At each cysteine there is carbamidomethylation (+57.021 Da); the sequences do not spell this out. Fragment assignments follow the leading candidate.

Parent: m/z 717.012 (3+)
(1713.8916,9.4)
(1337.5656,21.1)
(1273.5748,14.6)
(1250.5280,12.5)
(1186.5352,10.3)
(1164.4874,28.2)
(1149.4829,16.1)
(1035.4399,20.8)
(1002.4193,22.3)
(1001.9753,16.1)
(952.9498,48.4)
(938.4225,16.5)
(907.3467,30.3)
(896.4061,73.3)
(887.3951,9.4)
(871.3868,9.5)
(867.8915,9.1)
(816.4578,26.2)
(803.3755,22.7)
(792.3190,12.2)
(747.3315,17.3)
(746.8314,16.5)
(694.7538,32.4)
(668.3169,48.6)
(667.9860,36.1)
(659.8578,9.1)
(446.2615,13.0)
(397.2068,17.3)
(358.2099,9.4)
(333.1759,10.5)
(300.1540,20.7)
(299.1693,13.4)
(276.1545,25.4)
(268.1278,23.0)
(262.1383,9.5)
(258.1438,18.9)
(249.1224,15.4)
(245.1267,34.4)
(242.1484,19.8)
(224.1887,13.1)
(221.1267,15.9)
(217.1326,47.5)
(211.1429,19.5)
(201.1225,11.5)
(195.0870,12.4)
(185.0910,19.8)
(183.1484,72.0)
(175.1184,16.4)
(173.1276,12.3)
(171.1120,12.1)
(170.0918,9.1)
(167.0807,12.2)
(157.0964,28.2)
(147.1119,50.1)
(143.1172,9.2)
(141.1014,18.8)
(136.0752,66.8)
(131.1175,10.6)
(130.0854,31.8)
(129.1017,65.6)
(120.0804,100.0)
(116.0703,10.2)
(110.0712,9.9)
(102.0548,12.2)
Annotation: y1 147.1119; y2 276.1545; y6 792.3190; y7 907.3467; y8 1035.4399; y9 1164.4874; y12++ 746.8314; y13++ 803.3755; y14++ 867.8915; y15++ 896.4061; y16++ 952.9498; y17+++ 667.9860; b2 245.1267; b3 358.2099; y1-H2O 129.1017; y1-NH3 130.0854; y2-H2O 258.1438; y15-H2O++ 887.3951; a2 217.1326; internal-LG-CO 143.1172; internal-LG 171.1120; internal-IS-CO 173.1276; internal-PL-CO 183.1484; internal-IS 201.1225; internal-PL 211.1429; internal-LQ 242.1484; internal-LGE 300.1540; internal-PLGE 397.2068; E immonium 102.0548; F immonium 120.0804; y17+++ 13C 668.3169; y12++ 13C 747.3315
Top candidate: FPLGEISLQEKDEEEEEK - almost certain
Modified residues: none
Formula: C93H145N21O37
Calculated monoisotopic mass: 2148.0110 Da
Protein: Outer envelope pore protein 37, chloroplastic (OEP37, O80565)
Position in protein: 175-192
Observed mass: 2148.014 Da
Residues whose order the peaks leave open: S7-Q9

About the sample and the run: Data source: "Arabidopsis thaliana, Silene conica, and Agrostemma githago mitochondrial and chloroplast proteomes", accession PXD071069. The study asks how loss of mitochondrial tRNA and ribosomal protein genes has reshaped the mitochondrial translation machinery, by comparing proteomes of purified mitochondria, purified chloroplasts and total leaf tissue across flowering plants with different mitochondrial gene content. Two biological replicates were taken per species and sample type. This subset holds the Arabidopsis thaliana purified chloroplast replicates. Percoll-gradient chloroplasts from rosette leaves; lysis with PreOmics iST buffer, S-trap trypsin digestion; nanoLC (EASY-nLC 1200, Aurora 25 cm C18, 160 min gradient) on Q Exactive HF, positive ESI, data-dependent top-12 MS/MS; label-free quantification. Experimental condition: organism: Arabidopsis thaliana; strain: Col-0; material: purified chloroplasts from rosette leaves; time: about 9 weeks after sowing; medium: potting mix, short day (10 h light); extract: PreOmics iST lysis, S-trap tryptic digest. Digestion was done with trypsin. Acquisition: HCD on Q Exactive HF.